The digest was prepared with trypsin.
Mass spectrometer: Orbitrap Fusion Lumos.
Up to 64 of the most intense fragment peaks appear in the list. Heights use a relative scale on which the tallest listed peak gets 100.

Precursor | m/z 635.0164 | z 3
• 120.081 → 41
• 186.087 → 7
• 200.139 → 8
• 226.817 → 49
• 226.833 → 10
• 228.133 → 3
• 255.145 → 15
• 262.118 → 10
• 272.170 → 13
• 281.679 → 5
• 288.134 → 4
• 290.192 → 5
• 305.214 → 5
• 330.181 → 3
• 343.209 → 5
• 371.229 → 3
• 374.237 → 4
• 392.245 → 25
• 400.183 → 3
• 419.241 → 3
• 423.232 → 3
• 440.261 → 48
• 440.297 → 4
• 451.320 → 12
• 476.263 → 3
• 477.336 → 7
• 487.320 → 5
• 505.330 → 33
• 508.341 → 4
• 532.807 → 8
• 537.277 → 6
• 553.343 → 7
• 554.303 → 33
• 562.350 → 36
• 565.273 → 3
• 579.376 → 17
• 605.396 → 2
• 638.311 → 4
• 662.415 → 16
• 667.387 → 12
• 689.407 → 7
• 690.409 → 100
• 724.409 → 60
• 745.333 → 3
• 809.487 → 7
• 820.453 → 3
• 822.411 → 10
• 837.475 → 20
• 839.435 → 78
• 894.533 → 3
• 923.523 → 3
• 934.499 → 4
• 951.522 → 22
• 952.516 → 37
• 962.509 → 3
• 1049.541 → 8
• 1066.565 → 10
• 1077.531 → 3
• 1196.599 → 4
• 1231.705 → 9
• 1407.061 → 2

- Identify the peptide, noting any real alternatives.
  [TMTpro]-SLGQFNLDGINPAPR
Est. probability: 99%
Lower-ranked matches: none in contention

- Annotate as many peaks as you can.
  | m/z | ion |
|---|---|
| 690.41 | b4 |
| 839.44 | y8 |
| 724.41 | y7 |
| 440.26 | y4 |
| 120.08 | imm(F) |
| 952.52 | y9 |
| 562.35 | b3 |
| 554.30 | y5 |
| 505.33 | b2 |
| 392.25 | b1 |
| 951.52 | b6 |
| 837.48 | b5 |
| 662.42 | a4 |
| 255.15 | y2-NH3 |
| 272.17 | y2 |
| 667.39 | y6 |
| 262.12 | FN internal |
| 822.41 | y8-NH3 |
| 1066.57 | y10 |
| 200.14 | NL-CO internal |
| 1049.54 | y10-NH3 |
| 809.49 | a5 |
| 186.09 | GQ internal |
| 477.34 | a2 |
| 537.28 | y5-NH3 |
| 487.32 | b2-H2O |
| 343.21 | y3 |
| 305.21 | whole tag |
| 1196.60 | y11-NH3 |
| 934.50 | b6-NH3 |
| 820.45 | b5-NH3 |
| 923.52 | a6 |
| 423.23 | y4-NH3 |
| 400.18 | NLDG internal |
| 228.13 | NL internal |

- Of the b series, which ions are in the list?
  b1, b2, b3, b4, b5 and b6.